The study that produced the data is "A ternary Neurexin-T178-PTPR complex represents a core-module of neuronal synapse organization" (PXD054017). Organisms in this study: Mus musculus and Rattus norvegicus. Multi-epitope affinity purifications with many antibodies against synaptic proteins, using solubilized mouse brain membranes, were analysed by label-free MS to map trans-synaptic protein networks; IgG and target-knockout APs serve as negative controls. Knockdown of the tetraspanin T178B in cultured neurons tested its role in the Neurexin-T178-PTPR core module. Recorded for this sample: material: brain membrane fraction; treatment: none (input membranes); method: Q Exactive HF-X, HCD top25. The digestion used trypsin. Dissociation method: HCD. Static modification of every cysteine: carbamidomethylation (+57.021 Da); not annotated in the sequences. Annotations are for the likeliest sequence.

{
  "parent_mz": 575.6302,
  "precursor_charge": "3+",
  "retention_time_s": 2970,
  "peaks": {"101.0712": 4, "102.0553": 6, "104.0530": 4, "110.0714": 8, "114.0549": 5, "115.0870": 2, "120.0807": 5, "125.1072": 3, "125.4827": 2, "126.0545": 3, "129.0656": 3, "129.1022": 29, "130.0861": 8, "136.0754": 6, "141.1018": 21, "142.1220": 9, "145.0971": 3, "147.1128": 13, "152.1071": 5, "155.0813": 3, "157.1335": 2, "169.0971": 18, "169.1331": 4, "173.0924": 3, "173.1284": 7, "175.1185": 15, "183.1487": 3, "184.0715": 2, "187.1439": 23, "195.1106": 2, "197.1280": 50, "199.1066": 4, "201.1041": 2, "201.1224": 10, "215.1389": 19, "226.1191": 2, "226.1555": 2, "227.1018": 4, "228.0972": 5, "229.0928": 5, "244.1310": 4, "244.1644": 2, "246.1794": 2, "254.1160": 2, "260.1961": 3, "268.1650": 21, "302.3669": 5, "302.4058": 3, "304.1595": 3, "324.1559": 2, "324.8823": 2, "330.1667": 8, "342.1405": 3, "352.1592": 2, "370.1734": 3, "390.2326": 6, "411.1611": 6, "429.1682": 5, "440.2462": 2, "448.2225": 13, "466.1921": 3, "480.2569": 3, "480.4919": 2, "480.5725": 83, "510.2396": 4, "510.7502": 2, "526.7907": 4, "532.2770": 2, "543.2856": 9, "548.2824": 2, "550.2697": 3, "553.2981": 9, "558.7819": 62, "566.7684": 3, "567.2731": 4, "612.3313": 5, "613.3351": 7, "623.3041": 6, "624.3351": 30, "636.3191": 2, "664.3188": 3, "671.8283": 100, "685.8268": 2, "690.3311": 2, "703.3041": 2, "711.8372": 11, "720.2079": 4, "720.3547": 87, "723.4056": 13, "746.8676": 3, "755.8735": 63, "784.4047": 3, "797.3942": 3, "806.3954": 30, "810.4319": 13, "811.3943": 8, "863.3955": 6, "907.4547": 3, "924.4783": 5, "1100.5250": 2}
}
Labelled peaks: 175.12 y1 +R, 863.40 y8, 558.78 y10 2+ +PR, 623.30 y11 2+ +E, 671.83 y12 2+ +P, 720.35 y13 2+ +P, 480.57 y13 3+, 755.87 y14 2+ +A, 806.40 y15 2+ +T, 215.14 b2 +LT, 550.27 y10-NH3 2+, 746.87 y14-H2O 2+, 797.39 y15-H2O 2+, 197.13 b2-H2O, 268.17 b3-H2O, 187.14 a2, 141.10 int. AP-CO, 145.10 int. TA-CO, 155.08 int. TA-H2O, 169.10 int. AP, 173.09 int. TA, 195.11 int. PP, 199.11 int. PE-CO, 227.10 int. PE, 324.16 int. PPE, 480.26 int. PEPR, 101.07 imm Q, 102.06 imm E, 104.05 imm M
Proposed sequence: LTAPPEPRPSASSMQR - high, 99%
Molecular formula: C72H121N23O24S
Calculated monoisotopic mass: 1723.8676 Da
Intensity explained: 63%
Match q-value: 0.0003
Precursor neutral mass: 1723.869 Da
Residues the ladder does not order: P7-R8, P9-Q15